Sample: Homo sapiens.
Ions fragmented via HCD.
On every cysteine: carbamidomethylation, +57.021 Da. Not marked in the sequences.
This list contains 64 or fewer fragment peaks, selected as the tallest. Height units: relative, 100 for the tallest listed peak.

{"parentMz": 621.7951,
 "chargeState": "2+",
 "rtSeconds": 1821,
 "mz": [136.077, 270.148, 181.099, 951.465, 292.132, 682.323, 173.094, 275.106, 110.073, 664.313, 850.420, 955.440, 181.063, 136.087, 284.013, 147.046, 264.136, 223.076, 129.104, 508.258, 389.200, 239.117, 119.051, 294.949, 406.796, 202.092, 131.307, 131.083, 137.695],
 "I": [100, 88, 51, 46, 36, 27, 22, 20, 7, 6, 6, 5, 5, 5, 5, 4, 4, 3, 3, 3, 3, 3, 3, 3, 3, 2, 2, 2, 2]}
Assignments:
* 173.09 = y2 +PG
* 270.15 = y3 +P
* 508.26 = y5 +TH
* 850.42 = y8 +NLD
* 951.47 = y9 +T
* 292.13 = b2 +YQ
* 389.20 = y4-H2O
* 275.11 = b2-NH3
* 955.44 = b8-H2O
* 264.14 = a2
* 239.12 = internal TH
* 110.07 = immonium H
* 136.08 = immonium Y
Likeliest peptide: YQTNLDTHPPG (prob. 99%)
Mods: none | Calculated monoisotopic mass: 1241.5677 Da | Matched intensity: 73% | Observed mass: 1241.576 Da | Order not fixed by the main ion series: Y1-Q2, N4-D6, T7-H8, P10-G11